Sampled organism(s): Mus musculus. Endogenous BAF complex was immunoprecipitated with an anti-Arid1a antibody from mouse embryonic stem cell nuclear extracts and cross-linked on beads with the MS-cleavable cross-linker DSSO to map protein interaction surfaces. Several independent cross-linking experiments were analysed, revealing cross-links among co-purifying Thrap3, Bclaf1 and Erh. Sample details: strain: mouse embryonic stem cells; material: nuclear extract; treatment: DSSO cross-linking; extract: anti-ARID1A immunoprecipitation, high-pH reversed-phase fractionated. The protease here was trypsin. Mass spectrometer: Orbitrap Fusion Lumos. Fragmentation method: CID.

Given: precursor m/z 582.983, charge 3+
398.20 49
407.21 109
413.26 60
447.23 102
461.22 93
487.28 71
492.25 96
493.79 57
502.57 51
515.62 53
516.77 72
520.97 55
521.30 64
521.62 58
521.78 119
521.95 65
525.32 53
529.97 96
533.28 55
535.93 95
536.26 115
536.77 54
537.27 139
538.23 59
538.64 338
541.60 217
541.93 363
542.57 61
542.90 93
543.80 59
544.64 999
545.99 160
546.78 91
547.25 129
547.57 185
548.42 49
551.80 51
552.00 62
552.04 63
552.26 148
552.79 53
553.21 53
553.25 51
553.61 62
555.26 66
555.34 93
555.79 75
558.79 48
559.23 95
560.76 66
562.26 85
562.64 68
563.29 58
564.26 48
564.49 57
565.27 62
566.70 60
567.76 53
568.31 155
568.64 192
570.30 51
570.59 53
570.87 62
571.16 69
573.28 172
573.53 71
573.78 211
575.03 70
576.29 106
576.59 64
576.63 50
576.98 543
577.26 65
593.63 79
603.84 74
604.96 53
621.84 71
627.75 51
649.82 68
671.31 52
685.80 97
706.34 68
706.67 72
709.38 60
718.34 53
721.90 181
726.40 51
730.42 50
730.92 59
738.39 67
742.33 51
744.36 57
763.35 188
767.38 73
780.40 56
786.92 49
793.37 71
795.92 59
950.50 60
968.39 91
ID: DATPRPQLAAGGSPRPR, probability 90%
Mods: none; Formula: C73H123N27O23; Matched intensity: 24%; Bonds covered: 8 of 16; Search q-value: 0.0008; Residues the ladder does not order: A2-T3, P4-R5, P6-A9, G11-S13, P14-R15
Fragment annotation:
y14+++ 487.28
y4 525.32
y16+++ 544.64
parent-H2O+++ 576.98
y12++ 603.84
y7-NH3 709.38
y14-NH3++ 721.90
y7 726.40
y14++ 730.42
y14++ isotope 730.92
b15++ 738.39
y8-NH3 780.40
b16++ 786.92
b9 950.50